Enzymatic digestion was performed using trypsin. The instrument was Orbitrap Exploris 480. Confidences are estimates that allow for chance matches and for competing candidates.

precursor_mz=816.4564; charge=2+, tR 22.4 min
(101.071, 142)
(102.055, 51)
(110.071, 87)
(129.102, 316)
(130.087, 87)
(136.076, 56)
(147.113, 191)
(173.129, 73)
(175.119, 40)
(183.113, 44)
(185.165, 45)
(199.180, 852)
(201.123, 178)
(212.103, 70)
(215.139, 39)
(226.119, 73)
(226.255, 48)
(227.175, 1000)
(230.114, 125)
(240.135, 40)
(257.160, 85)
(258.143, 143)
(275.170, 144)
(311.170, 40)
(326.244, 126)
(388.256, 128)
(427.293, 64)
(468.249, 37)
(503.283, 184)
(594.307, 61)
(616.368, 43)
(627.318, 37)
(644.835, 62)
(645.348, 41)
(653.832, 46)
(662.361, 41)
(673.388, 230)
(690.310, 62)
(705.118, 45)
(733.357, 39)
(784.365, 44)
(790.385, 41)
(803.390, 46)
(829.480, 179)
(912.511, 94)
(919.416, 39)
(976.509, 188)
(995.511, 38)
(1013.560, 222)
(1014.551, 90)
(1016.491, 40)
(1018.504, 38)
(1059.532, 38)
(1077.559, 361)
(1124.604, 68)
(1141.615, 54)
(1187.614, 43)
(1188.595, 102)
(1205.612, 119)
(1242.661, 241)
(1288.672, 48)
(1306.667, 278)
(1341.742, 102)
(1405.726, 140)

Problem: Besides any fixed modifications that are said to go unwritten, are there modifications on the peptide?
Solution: Yes, it has oxidation on M7 and formylation on K8.

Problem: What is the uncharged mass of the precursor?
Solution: The expression (m/z − 1.00728) × 2 evaluates to 1630.898 Da.

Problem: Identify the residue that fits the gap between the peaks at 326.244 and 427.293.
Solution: A gap of 101.049 fits threonine (T), residue mass 101.048.

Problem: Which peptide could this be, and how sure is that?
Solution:
1. LIVTQTM(ox)K(fo)GLDIQK 90%

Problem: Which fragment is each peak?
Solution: b2 (227.175), a2 (199.180), y9 (1077.559), y1-H2O (129.102), y11 (1306.667), y11-CH4SO (1242.661), y6 (673.388), y9-CH4SO (1013.560), y1 (147.113), y8 (976.509), y4 (503.283), y7 (829.480), int. VT (201.123), y2 (275.170), y2-NH3 (258.143), imm(Q) (101.071), y12 (1405.726), y3 (388.256), b3 (326.244), int. TQ (230.114), y10 (1205.612), y12-CH4SO (1341.742), y10-NH3 (1188.595), y8-CH4SO (912.511), y1-NH3 (130.087), y2-H2O (257.160), int. VT-CO (173.129), int. TQ-H2O (212.103), b4 (427.293), y11-H2O²⁺ (644.835), y10-H2O²⁺ (594.307), y10-CH4SO (1141.615), y11-H2O (1288.672), y11²⁺ (653.832), int. VT-H2O (183.113), y10-H2O (1187.614), y5 (616.368)

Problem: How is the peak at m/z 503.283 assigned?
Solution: The identity of the m/z 503.283 peak is y4: the last 4 residues (DIQK), charge 1+.

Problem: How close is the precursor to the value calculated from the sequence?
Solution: Using the theoretical m/z of 816.4555, one obtains an error of +1.1 ppm.

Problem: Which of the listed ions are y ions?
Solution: y1, y2, y3, y4, y5, y6, y7, y8, y9, y10, y11 and y12.

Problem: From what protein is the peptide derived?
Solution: Beta-lactoglobulin (LGB, P02754, Bos taurus), residues 17 to 30.